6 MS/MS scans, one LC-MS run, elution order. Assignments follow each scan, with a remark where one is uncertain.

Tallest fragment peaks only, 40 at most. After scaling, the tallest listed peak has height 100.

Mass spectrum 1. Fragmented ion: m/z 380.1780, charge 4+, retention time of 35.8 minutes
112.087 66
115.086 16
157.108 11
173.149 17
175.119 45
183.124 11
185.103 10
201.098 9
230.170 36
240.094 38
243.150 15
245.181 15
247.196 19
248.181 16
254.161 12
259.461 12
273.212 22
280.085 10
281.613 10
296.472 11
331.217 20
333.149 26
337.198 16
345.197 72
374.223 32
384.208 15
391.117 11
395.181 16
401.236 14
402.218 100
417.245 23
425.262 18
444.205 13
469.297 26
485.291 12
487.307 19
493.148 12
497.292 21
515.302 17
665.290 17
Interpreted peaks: no ion series assigned
Ranked matches: no reliable match

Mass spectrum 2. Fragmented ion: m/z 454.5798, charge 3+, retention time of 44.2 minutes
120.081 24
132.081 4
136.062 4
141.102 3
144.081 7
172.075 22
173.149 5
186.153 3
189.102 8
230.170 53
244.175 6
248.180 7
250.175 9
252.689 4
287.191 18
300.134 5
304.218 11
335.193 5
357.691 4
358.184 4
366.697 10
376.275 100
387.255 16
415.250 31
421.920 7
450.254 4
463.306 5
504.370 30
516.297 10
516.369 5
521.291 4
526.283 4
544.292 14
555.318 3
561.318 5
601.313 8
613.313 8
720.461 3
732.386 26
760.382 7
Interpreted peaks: no ion series assigned
Ranked matches: none found

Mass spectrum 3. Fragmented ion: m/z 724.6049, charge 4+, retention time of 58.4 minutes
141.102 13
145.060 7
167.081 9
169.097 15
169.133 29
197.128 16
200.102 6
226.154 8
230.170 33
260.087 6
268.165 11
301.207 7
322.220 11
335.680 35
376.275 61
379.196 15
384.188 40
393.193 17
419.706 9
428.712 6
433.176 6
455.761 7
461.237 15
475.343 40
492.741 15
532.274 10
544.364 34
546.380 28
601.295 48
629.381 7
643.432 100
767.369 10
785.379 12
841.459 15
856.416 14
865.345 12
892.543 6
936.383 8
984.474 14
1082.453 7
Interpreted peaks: y1 +K[+229.1629] 376.275; y2 +V 475.343; y3 +A 546.380; y4 +P 643.432; y4²⁺ 322.220; b1 +[+229.1629]-A 301.207; b2 +C[+57.0215] 461.237; b3 +A 532.274; b8 1082.453; b4-H3PO4 601.295; b6-H3PO4 785.379; b6-H2O 865.345; b7-H3PO4 856.416; b7-H2O 936.383; b8-H3PO4 984.474; internal PA-CO 141.102; internal GS 145.060; internal PA 169.097; internal PV-CO 169.133; internal PV 197.128; internal AQ 200.102; internal GSD 260.087; internal PVA 268.165; internal PSAQ 384.188; tag ion 230.170
Ranked matches: {"[+229.1629]-AC[+57.0215]AS[+79.9663]PSAQVEGSPVAGSDGSQPAVK[+229.1629]": 0.90}
Species: Homo sapiens
Order not shown by the fragments: S4-Q8, V9-Q21

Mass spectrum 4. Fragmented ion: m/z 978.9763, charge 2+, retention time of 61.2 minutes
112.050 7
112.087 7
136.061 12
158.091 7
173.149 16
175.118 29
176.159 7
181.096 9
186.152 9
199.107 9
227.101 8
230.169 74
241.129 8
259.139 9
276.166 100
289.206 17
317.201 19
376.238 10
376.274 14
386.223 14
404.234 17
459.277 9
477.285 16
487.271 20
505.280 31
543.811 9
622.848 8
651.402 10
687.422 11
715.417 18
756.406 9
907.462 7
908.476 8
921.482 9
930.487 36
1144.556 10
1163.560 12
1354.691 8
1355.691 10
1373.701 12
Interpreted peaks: y1 +R 175.118; y2 +T 276.166; b1 +[+229.1629]-S 317.201; b2 +S 404.234; b3 +T 505.280; b5 +PL 715.417; y1-NH3 158.091; y2-NH3 259.139; y11-H3PO4 1144.556; y13-H3PO4 1354.691; b2-H2O 386.223; b3-H2O 487.271; a1 289.206; a2 376.238; a3 477.285; a5 687.422; internal TP-H2O 181.096; internal TP 199.107; immonium R-NH3 112.087; tag ion 230.169; y13-H3PO4 13C 1355.691
Ranked matches: {"[+229.1629]-SSTPLPTISS[+79.9663]SAENTR": 0.25, "[+229.1629]-SSTPLPTIS[+79.9663]SSAENTR": 0.25, "[+229.1629]-SSTPLPT[+79.9663]ISSSAENTR": 0.20, "[+229.1629]-SSTPLPTISSS[+79.9663]AENTR": 0.20}
The doubt is over which residue is modified.
Species: Homo sapiens

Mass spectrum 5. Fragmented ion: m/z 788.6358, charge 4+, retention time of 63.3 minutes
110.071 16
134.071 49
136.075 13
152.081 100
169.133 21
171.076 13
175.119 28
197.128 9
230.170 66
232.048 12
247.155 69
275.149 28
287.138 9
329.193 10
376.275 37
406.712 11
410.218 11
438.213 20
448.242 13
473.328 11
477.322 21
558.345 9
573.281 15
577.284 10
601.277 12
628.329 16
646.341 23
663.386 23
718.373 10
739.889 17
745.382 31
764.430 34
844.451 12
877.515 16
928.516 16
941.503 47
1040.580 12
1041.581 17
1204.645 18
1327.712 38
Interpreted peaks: y1 +R 175.119; y6 745.382; y7 +V 844.451; y8 +P 941.503; b2 +[+229.1629]-M[+15.9949]A 448.242; b4 +PT 646.341; y2-NH3 287.138; b4-H2O 628.329; tag ion 230.170
Ranked matches: {"[+229.1629]-M[+15.9949]APTPIPTRSPSDSSTAST[+79.9663]PVAEQIER": 0.20, "[+229.1629]-M[+15.9949]APTPIPTRS[+79.9663]PSDSSTASTPVAEQIER": 0.15, "[+229.1629]-M[+15.9949]APTPIPTRSPSDSSTAS[+79.9663]TPVAEQIER": 0.05}
The doubt is over which residue is modified.

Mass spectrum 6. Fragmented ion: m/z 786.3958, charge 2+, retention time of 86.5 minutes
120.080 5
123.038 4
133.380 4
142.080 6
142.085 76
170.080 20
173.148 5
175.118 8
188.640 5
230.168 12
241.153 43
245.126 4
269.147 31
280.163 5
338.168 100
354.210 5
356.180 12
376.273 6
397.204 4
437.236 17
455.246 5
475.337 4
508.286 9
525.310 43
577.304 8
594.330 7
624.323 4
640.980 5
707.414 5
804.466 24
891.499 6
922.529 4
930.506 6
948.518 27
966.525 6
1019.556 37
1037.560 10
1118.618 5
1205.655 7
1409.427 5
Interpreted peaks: no ion series assigned
Ranked matches: unknown

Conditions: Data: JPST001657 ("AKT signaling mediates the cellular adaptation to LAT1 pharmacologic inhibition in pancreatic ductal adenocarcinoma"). The biological source of the sample is Homo sapiens. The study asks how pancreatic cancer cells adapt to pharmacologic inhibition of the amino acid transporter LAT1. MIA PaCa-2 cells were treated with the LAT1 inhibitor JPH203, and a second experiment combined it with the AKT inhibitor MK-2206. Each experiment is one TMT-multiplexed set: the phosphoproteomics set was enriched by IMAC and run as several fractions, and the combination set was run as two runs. Peptides were produced with trypsin as the protease. Acquisition was done on Q Exactive.